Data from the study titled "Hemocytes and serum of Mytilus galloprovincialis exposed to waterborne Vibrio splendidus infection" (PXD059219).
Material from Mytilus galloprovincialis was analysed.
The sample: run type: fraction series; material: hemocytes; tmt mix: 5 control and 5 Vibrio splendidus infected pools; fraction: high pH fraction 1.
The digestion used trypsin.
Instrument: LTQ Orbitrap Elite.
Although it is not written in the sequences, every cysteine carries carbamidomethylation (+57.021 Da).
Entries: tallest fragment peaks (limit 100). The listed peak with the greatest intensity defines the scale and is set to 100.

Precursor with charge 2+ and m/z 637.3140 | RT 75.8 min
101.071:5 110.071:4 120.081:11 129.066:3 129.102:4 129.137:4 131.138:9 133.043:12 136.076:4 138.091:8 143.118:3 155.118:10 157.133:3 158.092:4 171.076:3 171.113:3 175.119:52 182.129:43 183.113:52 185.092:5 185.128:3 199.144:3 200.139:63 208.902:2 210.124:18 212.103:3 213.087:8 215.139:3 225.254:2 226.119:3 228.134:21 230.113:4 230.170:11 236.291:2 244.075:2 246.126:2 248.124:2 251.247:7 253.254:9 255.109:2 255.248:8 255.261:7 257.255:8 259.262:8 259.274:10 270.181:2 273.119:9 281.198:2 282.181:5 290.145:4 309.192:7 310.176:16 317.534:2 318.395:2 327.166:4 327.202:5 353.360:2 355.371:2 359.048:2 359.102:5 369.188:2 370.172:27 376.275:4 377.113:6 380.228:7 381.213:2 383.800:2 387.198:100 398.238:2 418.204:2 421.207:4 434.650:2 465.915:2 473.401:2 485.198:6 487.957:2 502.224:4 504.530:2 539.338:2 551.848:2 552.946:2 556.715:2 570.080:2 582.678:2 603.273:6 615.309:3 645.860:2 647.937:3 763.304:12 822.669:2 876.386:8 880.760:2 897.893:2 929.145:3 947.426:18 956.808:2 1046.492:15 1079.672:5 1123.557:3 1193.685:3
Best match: QVVAICTDPDR
ID confidence: near certain
Not ruled out: none close
Molecular formula: C52H88N16O19S
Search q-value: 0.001
Taxon: Mytilus galloprovincialis
Precursor neutral mass: 1272.613 Da
Order not fixed by the main ion series: Q1-V2
Ions assigned:
| m/z | ion |
|---|---|
| 175.119 | y1+ |
| 290.145 | y2+ |
| 387.198 | y3+ |
| 502.224 | y4+ |
| 603.273 | y5+ |
| 763.304 | y6+ |
| 876.386 | y7+ |
| 947.426 | y8+ |
| 1046.492 | y9+ |
| 228.134 | b2+ |
| 327.202 | b3+ |
| 398.238 | b4+ |
| 158.092 | y1-NH3+ |
| 273.119 | y2-NH3+ |
| 369.188 | y3-H2O+ |
| 370.172 | y3-NH3+ |
| 485.198 | y4-NH3+ |
| 210.124 | b2-H2O+ |
| 309.192 | b3-H2O+ |
| 310.176 | b3-NH3+ |
| 380.228 | b4-H2O+ |
| 381.213 | b4-NH3+ |
| 101.071 | a1+ |
| 200.139 | a2+ |
| 143.118 | VA-CO internal |
| 157.133 | AI-CO internal |
| 171.113 | VA internal |
| 185.092 | DP-CO internal |
| 185.128 | AI internal |
| 199.144 | VV internal |
| 213.087 | DP internal |
| 270.181 | VVA internal |
| 359.102 | CTD-H2O internal |
| 377.113 | CTD internal |
| 133.043 | immonium C(cam) |